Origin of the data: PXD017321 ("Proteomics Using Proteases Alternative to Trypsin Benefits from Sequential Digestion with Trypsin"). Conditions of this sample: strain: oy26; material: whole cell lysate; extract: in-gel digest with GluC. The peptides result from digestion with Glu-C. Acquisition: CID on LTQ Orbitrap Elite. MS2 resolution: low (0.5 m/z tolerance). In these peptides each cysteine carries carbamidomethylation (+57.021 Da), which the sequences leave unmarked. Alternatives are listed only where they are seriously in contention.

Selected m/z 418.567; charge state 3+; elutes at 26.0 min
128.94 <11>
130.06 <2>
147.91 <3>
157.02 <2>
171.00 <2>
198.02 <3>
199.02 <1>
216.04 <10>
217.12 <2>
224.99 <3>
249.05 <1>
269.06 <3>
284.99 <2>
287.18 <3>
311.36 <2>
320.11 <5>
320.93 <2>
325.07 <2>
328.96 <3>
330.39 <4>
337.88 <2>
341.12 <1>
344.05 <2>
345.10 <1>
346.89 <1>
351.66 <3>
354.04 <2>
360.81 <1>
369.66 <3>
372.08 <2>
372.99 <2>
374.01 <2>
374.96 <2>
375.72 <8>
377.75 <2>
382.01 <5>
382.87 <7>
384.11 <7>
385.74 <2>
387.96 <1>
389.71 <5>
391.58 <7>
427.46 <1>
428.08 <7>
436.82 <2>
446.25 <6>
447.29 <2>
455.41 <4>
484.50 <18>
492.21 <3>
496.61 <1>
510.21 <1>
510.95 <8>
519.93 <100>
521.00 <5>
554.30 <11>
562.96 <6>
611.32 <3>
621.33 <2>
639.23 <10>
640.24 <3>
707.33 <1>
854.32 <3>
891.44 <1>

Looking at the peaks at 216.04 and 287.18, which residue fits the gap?
Delta = 71.14; match: alanine (A) (residue mass 71.04).

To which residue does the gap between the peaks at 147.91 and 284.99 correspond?
The difference is 137.08, which corresponds to histidine (H), residue mass 137.06.

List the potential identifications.
SKAISKPKEHE (confident)

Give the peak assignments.
147.91 = y1 | 198.02 = b2-H2O | 216.04 = b2 | 269.06 = b3-H2O | 284.99 = y2 | 287.18 = b3 | 320.11 = y5++ | 484.50 = y8++ | 510.95 = y9-H2O++ | 519.93 = y9++ | 554.30 = b10++ | 639.23 = y5 | 640.24 = y5 iso1 | 854.32 = y7

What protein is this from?
Long-chain-fatty-acid--CoA ligase 1 (lcf1, O60135), residues 5 to 15.

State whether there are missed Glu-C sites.
Number missed: 1, directly after E9.